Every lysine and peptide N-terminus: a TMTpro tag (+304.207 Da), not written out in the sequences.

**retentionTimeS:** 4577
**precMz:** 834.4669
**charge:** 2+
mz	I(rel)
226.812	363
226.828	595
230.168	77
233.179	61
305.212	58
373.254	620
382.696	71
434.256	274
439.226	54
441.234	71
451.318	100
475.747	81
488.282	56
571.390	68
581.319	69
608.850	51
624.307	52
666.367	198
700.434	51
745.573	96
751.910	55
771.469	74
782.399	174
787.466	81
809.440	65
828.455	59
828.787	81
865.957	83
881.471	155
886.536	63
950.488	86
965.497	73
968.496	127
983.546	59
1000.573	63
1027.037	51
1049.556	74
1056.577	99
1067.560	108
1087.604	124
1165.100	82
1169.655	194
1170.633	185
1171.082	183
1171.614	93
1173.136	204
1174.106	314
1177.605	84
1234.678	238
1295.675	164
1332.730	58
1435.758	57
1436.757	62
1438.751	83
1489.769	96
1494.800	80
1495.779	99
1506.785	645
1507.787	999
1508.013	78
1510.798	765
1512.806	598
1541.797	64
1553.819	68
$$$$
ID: EFSNVSVIDVVR
Match confidence: near certain, 99%
Modifications: only the fixed ones | Monoisotopic mass: 1666.9215 Da | Precursor error: -1.3 ppm | Backbone bonds with an ion: 9 of 11 | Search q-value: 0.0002 | From protein: ABC-type transport system, permease component (Bd0342, Q6MQW1) | Location: 698-709 | Protein's organism: Bdellovibrio bacteriovorus | Precursor neutral mass: 1666.919 Da | Stretches of unproven order: V10-R12
Labelled peaks:
- 373.254: y3 +VVR
- 488.282: y4 +D
- 700.434: y6 +VI
- 787.466: y7 +S
- 886.536: y8 +V
- 1000.573: y9 +N
- 1087.604: y10 +S
- 1234.678: y11 +F
- 434.256: b1 +E
- 581.319: b2 +F
- 782.399: b4 +SN
- 881.471: b5 +V
- 968.496: b6 +S
- 1067.560: b7 +V
- 1295.675: b9 +ID
- 983.546: y9-17
- 950.488: b6-18
- 1049.556: b7-18
- 305.212: cleaved tag

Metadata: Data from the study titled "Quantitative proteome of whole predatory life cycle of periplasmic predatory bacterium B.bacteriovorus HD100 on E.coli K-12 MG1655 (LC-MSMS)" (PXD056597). The sample material stems from Bdellovibrio bacteriovorus HD100. Sample details: strain: HD100 and K-12 MG1655; material: cell pellet; genotype: wild type; medium: Ca/HEPES buffer. Protease for the digest: trypsin. The peptides were measured on Orbitrap Fusion Lumos.